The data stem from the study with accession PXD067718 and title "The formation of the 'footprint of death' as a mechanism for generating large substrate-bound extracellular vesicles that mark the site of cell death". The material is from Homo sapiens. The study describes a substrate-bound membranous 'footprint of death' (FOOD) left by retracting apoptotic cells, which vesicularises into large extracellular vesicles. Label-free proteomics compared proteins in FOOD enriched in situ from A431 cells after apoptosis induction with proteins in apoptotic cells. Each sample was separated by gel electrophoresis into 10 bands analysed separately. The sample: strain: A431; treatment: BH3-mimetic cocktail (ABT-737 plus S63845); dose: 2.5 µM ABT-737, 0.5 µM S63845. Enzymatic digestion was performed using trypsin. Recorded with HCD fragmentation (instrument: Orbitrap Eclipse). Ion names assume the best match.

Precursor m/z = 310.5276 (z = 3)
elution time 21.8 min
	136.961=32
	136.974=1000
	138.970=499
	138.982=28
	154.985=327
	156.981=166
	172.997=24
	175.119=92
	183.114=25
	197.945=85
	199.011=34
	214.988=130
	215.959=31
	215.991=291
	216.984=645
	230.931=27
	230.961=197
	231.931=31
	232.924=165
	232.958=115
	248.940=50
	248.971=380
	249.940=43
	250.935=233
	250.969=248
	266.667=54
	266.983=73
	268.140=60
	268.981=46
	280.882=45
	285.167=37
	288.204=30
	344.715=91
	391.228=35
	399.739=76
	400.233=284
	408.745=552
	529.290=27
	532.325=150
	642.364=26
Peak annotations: 175.119 = y1 | 288.204 = y2 | 532.325 = y4 | 266.667 = y4++ | 344.715 = y5++ | 408.745 = y6++ | 642.364 = b5 | 400.233 = y6-NH3++
Plausible peptides:
#1 LQRPFLR (98%)
Modifications: none | Chemical formula: C43H72N14O9 | Monoisotopic mass: 928.5607 Da | Explained intensity: 20% | Bond coverage: 5 of 6 | Stretches of unproven order: P4-F5